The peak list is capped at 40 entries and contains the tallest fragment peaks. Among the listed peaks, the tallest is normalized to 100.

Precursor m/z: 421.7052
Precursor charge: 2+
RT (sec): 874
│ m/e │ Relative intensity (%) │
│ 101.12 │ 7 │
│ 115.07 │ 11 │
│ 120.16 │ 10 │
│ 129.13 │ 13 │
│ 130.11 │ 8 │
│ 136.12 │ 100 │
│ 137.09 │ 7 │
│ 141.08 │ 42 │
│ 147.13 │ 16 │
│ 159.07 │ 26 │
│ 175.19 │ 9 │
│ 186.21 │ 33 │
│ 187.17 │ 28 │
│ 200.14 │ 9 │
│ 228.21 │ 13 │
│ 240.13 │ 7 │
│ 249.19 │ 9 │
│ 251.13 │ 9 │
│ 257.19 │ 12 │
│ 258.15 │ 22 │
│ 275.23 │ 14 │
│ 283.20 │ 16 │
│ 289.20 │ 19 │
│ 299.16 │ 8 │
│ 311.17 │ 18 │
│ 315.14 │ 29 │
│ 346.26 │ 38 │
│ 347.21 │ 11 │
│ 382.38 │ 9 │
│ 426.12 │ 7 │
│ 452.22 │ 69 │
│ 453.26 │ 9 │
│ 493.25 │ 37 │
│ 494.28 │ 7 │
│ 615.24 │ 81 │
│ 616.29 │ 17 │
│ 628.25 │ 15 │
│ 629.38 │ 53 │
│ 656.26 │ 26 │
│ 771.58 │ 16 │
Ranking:
1. ADYFAQK [99%]
PTMs: none
Elemental formula: C39H55N9O12
Share of listed intensity explained: 38%
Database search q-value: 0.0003
Measured neutral mass: 841.396 Da
Order taken from the database: none
Explained peaks: y1 at 147.13; y2 at 275.23; y3 at 346.26; y4 at 493.25; y5 at 656.26; y6 at 771.58; y1-H2O at 129.13; y2-H2O at 257.19; y2-NH3 at 258.15; a2 at 159.07; Imm-F at 120.16; Imm-Y at 136.12; y4+i at 494.28

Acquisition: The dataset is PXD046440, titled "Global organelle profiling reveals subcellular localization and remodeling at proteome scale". The study's record names Homo sapiens and Human coronavirus OC43. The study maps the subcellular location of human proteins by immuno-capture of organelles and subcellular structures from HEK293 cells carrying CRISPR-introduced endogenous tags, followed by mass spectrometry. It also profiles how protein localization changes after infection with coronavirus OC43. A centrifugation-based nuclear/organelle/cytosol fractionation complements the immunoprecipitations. Experimental condition: strain: HEK293; material: cells. Proteins were cut into peptides with trypsin. Data were collected with HCD fragmentation on Orbitrap Fusion Lumos. Fragments were measured at unit resolution, so match them within 0.5 m/z.